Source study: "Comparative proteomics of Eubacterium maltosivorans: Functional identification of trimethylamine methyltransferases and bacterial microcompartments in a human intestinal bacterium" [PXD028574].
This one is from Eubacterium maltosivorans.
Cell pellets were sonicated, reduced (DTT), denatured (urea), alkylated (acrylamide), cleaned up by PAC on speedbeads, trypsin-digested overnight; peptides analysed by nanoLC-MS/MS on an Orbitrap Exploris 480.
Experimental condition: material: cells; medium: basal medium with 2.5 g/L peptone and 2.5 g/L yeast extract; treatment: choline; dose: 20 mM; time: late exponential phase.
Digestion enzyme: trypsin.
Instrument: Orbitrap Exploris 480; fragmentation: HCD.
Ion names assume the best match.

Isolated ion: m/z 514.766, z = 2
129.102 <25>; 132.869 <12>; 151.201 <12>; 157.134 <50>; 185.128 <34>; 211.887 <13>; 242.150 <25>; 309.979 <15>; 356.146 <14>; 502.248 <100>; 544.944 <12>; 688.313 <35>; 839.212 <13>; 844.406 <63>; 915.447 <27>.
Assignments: [(502.248, "y4"), (688.313, "y6"), (844.406, "y8"), (915.447, "y9"), (185.128, "b2"), (242.150, "b3"), (129.102, "y1-18"), (157.134, "a2"), (356.146, "internal PEE")]
Putative IDs:
1. LAGVADPEEK, secure
Elemental formula: C44H73N11O17
Explained intensity: 83%
Observed mass: 1027.517 Da
Order not shown by the fragments: A5-D6, P7-K10